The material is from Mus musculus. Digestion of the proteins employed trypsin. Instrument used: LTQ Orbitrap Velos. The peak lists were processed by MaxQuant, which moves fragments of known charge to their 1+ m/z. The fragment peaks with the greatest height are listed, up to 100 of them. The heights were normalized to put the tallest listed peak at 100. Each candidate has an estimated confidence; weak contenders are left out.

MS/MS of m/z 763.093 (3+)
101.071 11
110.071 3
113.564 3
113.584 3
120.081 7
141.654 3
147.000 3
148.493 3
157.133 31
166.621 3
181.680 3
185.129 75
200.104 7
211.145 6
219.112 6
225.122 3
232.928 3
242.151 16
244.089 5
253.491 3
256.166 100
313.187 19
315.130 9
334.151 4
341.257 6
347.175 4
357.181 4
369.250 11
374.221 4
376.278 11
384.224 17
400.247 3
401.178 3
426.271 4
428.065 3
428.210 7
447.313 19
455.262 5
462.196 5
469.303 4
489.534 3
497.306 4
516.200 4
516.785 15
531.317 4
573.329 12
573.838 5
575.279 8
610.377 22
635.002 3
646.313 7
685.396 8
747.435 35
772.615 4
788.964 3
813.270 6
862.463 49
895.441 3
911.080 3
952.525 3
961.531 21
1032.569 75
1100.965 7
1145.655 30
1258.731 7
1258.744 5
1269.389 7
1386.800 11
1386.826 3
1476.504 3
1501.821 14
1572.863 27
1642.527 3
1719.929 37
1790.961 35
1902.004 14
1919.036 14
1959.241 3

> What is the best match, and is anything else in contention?
IAALQAFADQLIAVDHYAK[+229.1629]
Posterior probability: 99%
Competing matches: none close

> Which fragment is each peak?
| m/z | ion |
|---|---|
| 376.278 | y1 |
| 447.313 | y2 |
| 610.377 | y3 |
| 747.435 | y4 |
| 374.221 | y4 2+ |
| 862.463 | y5 |
| 961.531 | y6 |
| 1032.569 | y7 |
| 516.785 | y7 2+ |
| 1145.655 | y8 |
| 573.329 | y8 2+ |
| 1258.731 | y9 |
| 1386.800 | y10 |
| 1501.821 | y11 |
| 1572.863 | y12 |
| 1719.929 | y13 |
| 1790.961 | y14 |
| 1919.036 | y15 |
| 185.129 | b2 |
| 256.166 | b3 |
| 369.250 | b4 |
| 497.306 | b5 |
| 1902.004 | y15-NH3 |
| 157.133 | a2 |
| 341.257 | a4 |
| 200.104 | internal QA |
| 219.112 | internal AF |
| 242.151 | internal LQ |
| 313.187 | internal ALQ |
| 315.130 | internal ADQ |
| 384.224 | internal AALQ |
| 426.271 | internal QLIA |
| 462.196 | internal FADQ |
| 101.071 | imm(Q) |
| 110.071 | imm(H) |
| 120.081 | imm(F) |

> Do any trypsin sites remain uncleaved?
No site was missed.

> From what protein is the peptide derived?
Spectrin alpha chain, non-erythrocytic 1 (Sptan1, P16546), residues 1501 to 1519.

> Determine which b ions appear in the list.
b2, b3, b4 and b5.